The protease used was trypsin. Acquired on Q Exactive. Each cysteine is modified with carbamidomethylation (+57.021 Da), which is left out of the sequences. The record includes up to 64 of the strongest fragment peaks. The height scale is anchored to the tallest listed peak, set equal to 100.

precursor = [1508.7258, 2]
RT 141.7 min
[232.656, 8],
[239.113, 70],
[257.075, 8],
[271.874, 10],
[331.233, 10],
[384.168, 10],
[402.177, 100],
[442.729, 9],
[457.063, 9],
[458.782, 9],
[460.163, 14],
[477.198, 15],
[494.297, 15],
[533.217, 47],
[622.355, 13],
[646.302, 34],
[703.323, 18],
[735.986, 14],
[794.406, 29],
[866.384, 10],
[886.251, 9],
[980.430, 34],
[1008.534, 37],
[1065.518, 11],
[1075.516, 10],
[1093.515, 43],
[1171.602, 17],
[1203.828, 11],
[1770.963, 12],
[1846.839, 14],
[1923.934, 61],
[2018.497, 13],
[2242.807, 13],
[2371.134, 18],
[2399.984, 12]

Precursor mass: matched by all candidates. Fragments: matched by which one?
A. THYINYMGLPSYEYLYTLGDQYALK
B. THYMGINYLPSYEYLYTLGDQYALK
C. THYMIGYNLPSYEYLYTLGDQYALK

THYMIGYNLPSYEYLYTLGDQYALK, choice C. In terms of matched b and y ions, the counts are 11 for A, 13 for B and 16 for C.

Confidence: 99%
Peaks accounted for: 239.113 is b2, 331.233 is y3, 384.168 is b3-H2O, 402.177 is b3, 477.198 is internal-PSYE, 494.297 is y4, 533.217 is b4, 622.355 is y5, 646.302 is b5, 703.323 is b6, 794.406 is y7, 866.384 is b7, 980.430 is b8, 1008.534 is y9, 1065.518 is a9, 1093.515 is b9, 1171.602 is y10, 1923.934 is y16, 2371.134 is y20